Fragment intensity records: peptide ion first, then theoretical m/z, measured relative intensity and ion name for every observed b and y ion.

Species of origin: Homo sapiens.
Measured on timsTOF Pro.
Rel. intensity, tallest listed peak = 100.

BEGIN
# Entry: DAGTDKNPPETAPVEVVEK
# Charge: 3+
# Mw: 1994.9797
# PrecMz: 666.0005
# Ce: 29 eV
# Ion m/z | Height | Ion
345.140 | 22 | b4
400.232 | 100 | y7++
448.709 | 39 | b9++
513.230 | 35 | b10++
563.754 | 40 | b11++
588.262 | 26 | b6
603.335 | 36 | y5
647.799 | 40 | b13++
647.848 | 76 | y12++
702.305 | 57 | b7
702.403 | 9 | y6
799.358 | 66 | b8
799.456 | 71 | y7
811.389 | 19 | b16++
870.493 | 28 | y8
876.954 | 33 | y16++
896.411 | 50 | b9
905.465 | 49 | y17++
971.541 | 20 | y9
1025.453 | 33 | b10
1100.583 | 33 | y10
1197.636 | 9 | y11
END

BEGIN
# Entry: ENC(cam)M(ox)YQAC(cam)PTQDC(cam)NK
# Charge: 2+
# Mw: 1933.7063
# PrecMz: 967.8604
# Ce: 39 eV
# Ion m/z | Height | Ion
261.156 | 25 | y2
404.123 | 20 | b3
421.186 | 50 | y3
536.213 | 33 | y4
551.159 | 32 | b4
664.272 | 28 | y5
714.222 | 23 | b5
765.320 | 4 | y6
842.281 | 32 | b6
862.372 | 100 | y7
913.318 | 28 | b7
1022.403 | 45 | y8
1073.349 | 34 | b8
1093.440 | 15 | y9
1221.499 | 20 | y10
1271.449 | 10 | b10
1384.562 | 13 | y11
1514.534 | 19 | b12
END

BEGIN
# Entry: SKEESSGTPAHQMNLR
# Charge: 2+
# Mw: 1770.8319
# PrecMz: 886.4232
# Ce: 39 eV
# Ion m/z | Height | Ion
288.203 | 64 | y2
402.246 | 76 | y3
533.286 | 73 | y4
561.251 | 77 | b5
661.345 | 49 | y5
798.404 | 79 | y6
806.353 | 51 | b8
966.494 | 33 | y8
1067.542 | 100 | y9
1211.595 | 33 | y11
END

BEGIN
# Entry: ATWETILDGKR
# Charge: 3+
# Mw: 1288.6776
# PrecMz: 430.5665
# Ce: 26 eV
# Ion m/z | Height | Ion
294.677 | 54 | y5++
303.214 | 18 | y2
360.235 | 84 | y3
401.743 | 47 | y7++
466.264 | 25 | y8++
475.262 | 100 | y4
488.214 | 31 | b4
588.346 | 30 | y5
609.828 | 36 | y10++
701.430 | 80 | y6
802.478 | 39 | y7
931.521 | 23 | y8
END

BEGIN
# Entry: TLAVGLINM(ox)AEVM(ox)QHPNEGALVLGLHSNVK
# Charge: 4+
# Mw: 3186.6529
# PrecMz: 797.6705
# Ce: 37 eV
# Ion m/z | Height | Ion
215.139 | 26 | b2
286.176 | 99 | b3
377.714 | 69 | y7++
385.245 | 43 | b4
434.256 | 55 | y8++
442.266 | 95 | b5
447.256 | 41 | y4
483.790 | 95 | y9++
555.350 | 56 | b6
584.315 | 53 | y5
668.434 | 10 | b7
697.399 | 64 | y6
754.421 | 60 | y7
774.431 | 100 | y15++
782.477 | 58 | b8
842.960 | 23 | y16++
867.505 | 72 | y8
906.989 | 55 | y17++
966.573 | 73 | y9
980.507 | 68 | y18++
990.979 | 45 | b18++
1000.550 | 10 | b10
1030.041 | 26 | y19++
1055.009 | 36 | b20++
1079.657 | 53 | y10
1094.563 | 100 | y20++
1130.081 | 90 | y21++
1203.599 | 24 | y22++
1260.620 | 59 | y23++
1317.162 | 61 | y24++
1547.854 | 57 | y15
END

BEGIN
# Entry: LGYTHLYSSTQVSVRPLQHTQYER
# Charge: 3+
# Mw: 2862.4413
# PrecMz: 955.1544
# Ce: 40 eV
# Ion m/z | Height | Ion
435.224 | 51 | b4
572.283 | 87 | b5
664.347 | 59 | y10++
685.367 | 47 | b6
757.397 | 34 | y12++
846.939 | 51 | b15++
848.430 | 31 | b7
935.462 | 13 | b8
965.000 | 75 | y16++
1008.516 | 100 | y17++
1090.048 | 37 | y18++
1146.590 | 64 | y19++
1171.585 | 25 | y9
1215.120 | 44 | y20++
1251.600 | 45 | b11
END

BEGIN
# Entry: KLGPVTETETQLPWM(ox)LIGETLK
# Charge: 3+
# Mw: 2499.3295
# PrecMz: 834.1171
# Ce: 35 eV
# Ion m/z | Height | Ion
242.186 | 18 | b2
299.208 | 29 | b3
361.245 | 31 | y3
396.261 | 29 | b4
478.258 | 29 | b9++
490.287 | 16 | y4
495.329 | 16 | b5
528.782 | 37 | b10++
547.309 | 40 | y5
553.799 | 25 | y9++
592.812 | 43 | b11++
596.377 | 19 | b6
602.326 | 100 | y10++
649.354 | 56 | b12++
658.868 | 29 | y11++
660.393 | 43 | y6
697.880 | 13 | b13++
722.897 | 17 | y12++
725.419 | 4 | b7
773.477 | 23 | y7
790.920 | 25 | b14++
826.467 | 3 | b8
864.437 | 19 | b15++
920.512 | 18 | y8
920.979 | 19 | b16++
955.509 | 15 | b9
1056.557 | 15 | b10
1106.591 | 26 | y9
1177.619 | 16 | b21++
1184.616 | 3 | b11
1186.625 | 17 | y21++
1203.644 | 34 | y10
1297.700 | 15 | b12
1316.728 | 24 | y11
END

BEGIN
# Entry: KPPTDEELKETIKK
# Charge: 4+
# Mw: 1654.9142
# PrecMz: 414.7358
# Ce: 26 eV
# Ion m/z | Height | Ion
226.155 | 81 | b2
275.208 | 81 | y2
323.208 | 31 | b3
373.742 | 85 | y6++
388.292 | 100 | y3
424.255 | 86 | b4
489.340 | 15 | y4
539.282 | 68 | b5
559.327 | 51 | y9++
584.298 | 69 | b10++
616.840 | 60 | y10++
618.382 | 80 | y5
667.364 | 51 | y11++
668.325 | 57 | b6
715.891 | 32 | y12++
746.477 | 86 | y6
859.561 | 53 | y7
910.452 | 51 | b8
988.604 | 85 | y8
1232.673 | 47 | y10
END

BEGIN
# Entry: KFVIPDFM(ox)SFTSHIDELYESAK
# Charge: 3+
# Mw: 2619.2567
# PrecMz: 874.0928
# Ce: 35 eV
# Ion m/z | Height | Ion
276.171 | 31 | b2
375.239 | 96 | b3
488.323 | 66 | b4
585.376 | 24 | b5
602.796 | 84 | y10++
710.372 | 52 | y6
833.919 | 81 | b14++
954.441 | 52 | y8
994.507 | 20 | b8
1066.978 | 100 | y18++
1067.526 | 57 | y9
1123.520 | 30 | y19++
1202.064 | 11 | b20++
1204.584 | 46 | y10
1246.588 | 67 | y21++
1291.616 | 24 | y11
END